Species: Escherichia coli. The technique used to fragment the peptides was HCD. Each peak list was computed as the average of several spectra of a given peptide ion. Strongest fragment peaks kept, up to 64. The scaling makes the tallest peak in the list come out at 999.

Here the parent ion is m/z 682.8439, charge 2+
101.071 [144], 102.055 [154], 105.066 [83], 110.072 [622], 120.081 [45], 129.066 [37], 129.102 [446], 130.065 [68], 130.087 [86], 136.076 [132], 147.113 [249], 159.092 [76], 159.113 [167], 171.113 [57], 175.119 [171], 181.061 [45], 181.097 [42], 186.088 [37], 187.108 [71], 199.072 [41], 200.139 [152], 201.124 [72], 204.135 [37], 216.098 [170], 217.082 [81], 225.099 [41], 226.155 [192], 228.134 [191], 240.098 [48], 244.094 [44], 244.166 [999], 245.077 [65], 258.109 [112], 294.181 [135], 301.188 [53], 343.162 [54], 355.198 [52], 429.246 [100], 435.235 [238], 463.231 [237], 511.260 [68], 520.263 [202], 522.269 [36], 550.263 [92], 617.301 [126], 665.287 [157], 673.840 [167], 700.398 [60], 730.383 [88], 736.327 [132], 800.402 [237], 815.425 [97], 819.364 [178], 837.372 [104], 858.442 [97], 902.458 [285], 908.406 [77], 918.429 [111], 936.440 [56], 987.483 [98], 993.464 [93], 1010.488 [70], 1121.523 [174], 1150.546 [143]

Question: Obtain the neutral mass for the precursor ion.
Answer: 1363.673 Da = 2 × (m/z − 1.00728).

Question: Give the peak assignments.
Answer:
imm Q 101.07
imm H 110.07
y1-H2O 129.10
y1-NH3 130.09
y1 147.11
int(GQ) 186.09
int(TV) 201.12
int(HS) 225.10
y2-H2O 226.16
y2 244.17
y3-NH3 355.20
y4 429.25
a4 435.24
b4 463.23
y10-H2O^2+ 511.26
y10^2+ 520.26
a5 522.27
b5 550.26
b6 665.29
precursor-H2O^2+ 673.84
y7 700.40
b7 736.33
y8 815.43
b8-H2O 819.36
b8 837.37
y9 902.46
b9-H2O 918.43
b9 936.44
b10 993.46
b11 1121.52

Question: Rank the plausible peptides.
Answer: Q[Gln->pyro-Glu]TLHSDATVGQPK
Match probability: 99%